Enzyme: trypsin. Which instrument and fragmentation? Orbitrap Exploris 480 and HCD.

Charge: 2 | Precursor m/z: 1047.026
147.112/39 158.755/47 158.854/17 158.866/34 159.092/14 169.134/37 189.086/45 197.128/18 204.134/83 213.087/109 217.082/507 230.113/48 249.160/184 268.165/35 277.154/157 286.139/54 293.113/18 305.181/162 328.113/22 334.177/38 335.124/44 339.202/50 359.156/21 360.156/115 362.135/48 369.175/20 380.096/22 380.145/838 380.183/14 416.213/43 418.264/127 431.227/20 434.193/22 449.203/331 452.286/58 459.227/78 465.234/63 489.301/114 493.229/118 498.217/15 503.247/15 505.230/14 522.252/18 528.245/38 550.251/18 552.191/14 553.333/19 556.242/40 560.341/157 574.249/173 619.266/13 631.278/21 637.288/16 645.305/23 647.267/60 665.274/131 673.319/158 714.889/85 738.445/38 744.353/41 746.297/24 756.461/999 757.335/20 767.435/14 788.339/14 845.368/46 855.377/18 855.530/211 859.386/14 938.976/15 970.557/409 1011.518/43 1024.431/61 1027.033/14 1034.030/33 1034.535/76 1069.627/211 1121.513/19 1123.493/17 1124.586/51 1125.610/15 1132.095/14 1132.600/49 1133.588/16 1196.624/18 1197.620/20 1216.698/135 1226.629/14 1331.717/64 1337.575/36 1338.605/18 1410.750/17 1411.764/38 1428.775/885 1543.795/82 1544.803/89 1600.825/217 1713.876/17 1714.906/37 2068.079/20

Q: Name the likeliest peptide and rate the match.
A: SEYLGDPDFVDVPVAALTGK
Match probability: 0.99

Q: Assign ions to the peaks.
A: 147.112 -> y1, 204.134 -> y2, 305.181 -> y3, 418.264 -> y4, 489.301 -> y5, 560.341 -> y6, 756.461 -> y8, 855.530 -> y9, 970.557 -> y10, 1069.627 -> y11, 1216.698 -> y12, 1331.717 -> y13, 1428.775 -> y14, 714.889 -> y14(2+), 1543.795 -> y15, 1600.825 -> y16, 938.976 -> y18(2+), 217.082 -> b2, 380.145 -> b3, 493.229 -> b4, 550.251 -> b5, 665.274 -> b6, 1024.431 -> b9, 1123.493 -> b10, 1337.575 -> b12, 738.445 -> y8-18, 1410.750 -> y14-18, 362.135 -> b3-18, 647.267 -> b6-18, 189.086 -> a2, 465.234 -> a4, 522.252 -> a5, 169.134 -> int. VP-28, 197.128 -> int. VP, 213.087 -> int. DP, 249.160 -> int. YL-28, 268.165 -> int. PVA, 277.154 -> int. YL, 286.139 -> int. LGD, 293.113 -> int. EY, 328.113 -> int. DPD, 334.177 -> int. YLG, 339.202 -> int. PVAA, 360.156 -> int. PDF, 449.203 -> int. YLGD, 452.286 -> int. PVAAL, 553.333 -> int. PVAALT, 574.249 -> int. PDFVD, 673.319 -> int. PDFVDV, 1544.803 -> y15 13C

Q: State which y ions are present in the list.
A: y1, y2, y3, y4, y5, y6, y8, y9, y10, y11, y12, y13, y14, y15, y16 and y18.

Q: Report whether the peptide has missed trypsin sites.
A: No site was missed.

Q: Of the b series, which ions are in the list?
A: b2, b3, b4, b5, b6, b9, b10 and b12.

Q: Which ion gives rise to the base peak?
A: The annotation at m/z 756.461 is y8, which stands for the last 8 residues (PVAALTGK), charge 1+.